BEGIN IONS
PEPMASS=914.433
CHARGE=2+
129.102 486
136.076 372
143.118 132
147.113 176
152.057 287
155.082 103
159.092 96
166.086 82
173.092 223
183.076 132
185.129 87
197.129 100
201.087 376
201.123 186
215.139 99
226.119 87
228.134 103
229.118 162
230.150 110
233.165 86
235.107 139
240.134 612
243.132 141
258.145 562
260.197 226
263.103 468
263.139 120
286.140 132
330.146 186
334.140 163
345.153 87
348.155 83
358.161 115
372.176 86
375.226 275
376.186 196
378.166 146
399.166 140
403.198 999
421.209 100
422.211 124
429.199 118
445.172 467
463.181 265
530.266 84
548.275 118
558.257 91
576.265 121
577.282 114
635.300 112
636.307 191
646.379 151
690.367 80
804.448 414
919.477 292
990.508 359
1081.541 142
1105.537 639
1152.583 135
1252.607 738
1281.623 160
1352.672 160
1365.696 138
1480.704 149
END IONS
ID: EAFDLFDADGTGTIDIK (prob. 99%)
Mods: none
Calculated mass: 1826.8574 Da
Intensity explained: 47%
Bond coverage: 12 of 16
Protein: Centrin-2 (Cetn2, Q9R1K9)
Taxon: Mus musculus
Stretches of unproven order: E1-A2, G10-T11, G12-I14
Identified fragments:
| m/z | ion |
|---|---|
| 129.102 | y1-18 |
| 147.113 | y1 |
| 173.092 | a2 |
| 183.076 | b2-18 |
| 201.087 | b2 |
| 260.197 | y2 |
| 330.146 | b3-18 |
| 334.140 | internal AFD |
| 348.155 | b3 |
| 375.226 | y3 |
| 376.186 | internal FDL |
| 445.172 | b4-18 |
| 463.181 | b4 |
| 548.275 | a5 |
| 558.257 | b5-18 |
| 576.265 | b5 |
| 646.379 | y6 |
| 804.448 | y8 |
| 919.477 | y9 |
| 990.508 | y10 |
| 1105.537 | y11 |
| 1252.607 | y12 |
| 1365.696 | y13 |
| 1480.704 | y14 |

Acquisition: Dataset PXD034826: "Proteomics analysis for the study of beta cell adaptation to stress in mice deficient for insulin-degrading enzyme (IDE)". Sample source (organism): Mus musculus. Proteins were subjected to digestion with trypsin. Instrument for these spectra: timsTOF. The peak lists were processed by MaxQuant, which moves fragments of known charge to their 1+ m/z.